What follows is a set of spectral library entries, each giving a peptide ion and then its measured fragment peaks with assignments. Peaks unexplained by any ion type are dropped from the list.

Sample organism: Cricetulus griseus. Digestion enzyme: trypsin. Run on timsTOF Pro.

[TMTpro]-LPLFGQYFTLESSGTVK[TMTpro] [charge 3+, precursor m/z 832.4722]
[136.08, 999] (immonium Y);
[358.21, 105] (int PLF);
[418.30, 166] (b1);
[451.32, 161] (y1);
[550.39, 101] (y2);
[628.43, 404] (b3);
[708.46, 178] (y4);
[775.50, 269] (b4);
[1123.65, 281] (b7)
Confidence: 0.99

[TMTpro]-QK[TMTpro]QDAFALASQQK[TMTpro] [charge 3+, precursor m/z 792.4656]
[451.32, 63] (y1);
[579.38, 77] (y2);
[707.43, 49] (y3);
[794.46, 160] (y4);
[865.51, 127] (y5);
[978.59, 50] (y6);
[1049.62, 38] (y7);
[1179.70, 135] (b5);
[1298.77, 56] (a6);
[1326.76, 227] (b6);
[1397.81, 467] (b7);
[1482.89, 40] (a8);
[1510.88, 268] (b8);
[1668.95, 86] (b10);
[1797.01, 37] (b11);
[2375.38, 999] (p)
Confidence: 0.99